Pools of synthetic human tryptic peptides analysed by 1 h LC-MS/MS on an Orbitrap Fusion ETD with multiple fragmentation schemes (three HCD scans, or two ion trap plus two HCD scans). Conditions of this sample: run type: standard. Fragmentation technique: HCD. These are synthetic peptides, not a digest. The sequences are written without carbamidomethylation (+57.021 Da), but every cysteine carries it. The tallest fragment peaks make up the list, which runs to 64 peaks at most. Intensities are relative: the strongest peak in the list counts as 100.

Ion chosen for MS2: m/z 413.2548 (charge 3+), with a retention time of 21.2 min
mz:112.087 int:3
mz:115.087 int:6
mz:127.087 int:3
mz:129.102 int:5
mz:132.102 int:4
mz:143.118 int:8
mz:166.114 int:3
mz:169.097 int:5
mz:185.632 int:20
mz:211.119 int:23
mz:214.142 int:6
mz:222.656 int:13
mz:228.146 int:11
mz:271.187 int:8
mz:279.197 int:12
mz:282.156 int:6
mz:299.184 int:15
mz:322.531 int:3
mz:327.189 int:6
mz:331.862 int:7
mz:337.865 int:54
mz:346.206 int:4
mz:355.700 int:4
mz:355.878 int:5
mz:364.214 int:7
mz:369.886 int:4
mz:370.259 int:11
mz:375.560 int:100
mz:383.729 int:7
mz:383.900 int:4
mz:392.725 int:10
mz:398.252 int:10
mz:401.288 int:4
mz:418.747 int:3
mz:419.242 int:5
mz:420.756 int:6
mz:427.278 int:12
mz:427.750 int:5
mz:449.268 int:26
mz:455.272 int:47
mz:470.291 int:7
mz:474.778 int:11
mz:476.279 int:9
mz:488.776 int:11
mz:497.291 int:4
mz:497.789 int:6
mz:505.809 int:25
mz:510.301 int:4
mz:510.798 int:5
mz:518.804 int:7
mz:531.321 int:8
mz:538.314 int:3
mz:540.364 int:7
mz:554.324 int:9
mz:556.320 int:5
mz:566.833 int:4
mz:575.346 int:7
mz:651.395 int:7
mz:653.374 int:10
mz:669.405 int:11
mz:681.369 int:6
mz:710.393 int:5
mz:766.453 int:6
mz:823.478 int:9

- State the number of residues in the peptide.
  11 residues in total.

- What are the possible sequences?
  ARAVGPERRLL
Match confidence: 99%

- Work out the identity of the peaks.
  y1+ 132.10, y3+ 401.29, y4++ 279.20, y7++ 420.76, y8++ 470.29, y9++ 505.81, b2+ 228.15, b3+ 299.18, b4+ 398.25, b5+ 455.27, b7+ 681.37, b8++ 419.24, b9++ 497.29, y4-NH3+ 540.36, y5-NH3+ 669.41, y6-NH3+ 766.45, y6-NH3++ 383.73, y7-NH3+ 823.48, y10-NH3++ 575.35, b2-NH3+ 211.12, b3-NH3+ 282.16, b9-NH3++ 488.78, a3+ 271.19, a4+ 370.26, a5+ 427.28, a7+ 653.37, immonium R-NH3 112.09

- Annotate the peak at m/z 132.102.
  That peak, m/z 132.102, is y1+: the last residue (L), charge 1+.

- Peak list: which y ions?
  y1, y3, y4, y7, y8 and y9.

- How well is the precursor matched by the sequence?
  The m/z calculates to 413.2544, so the error is +0.9 ppm.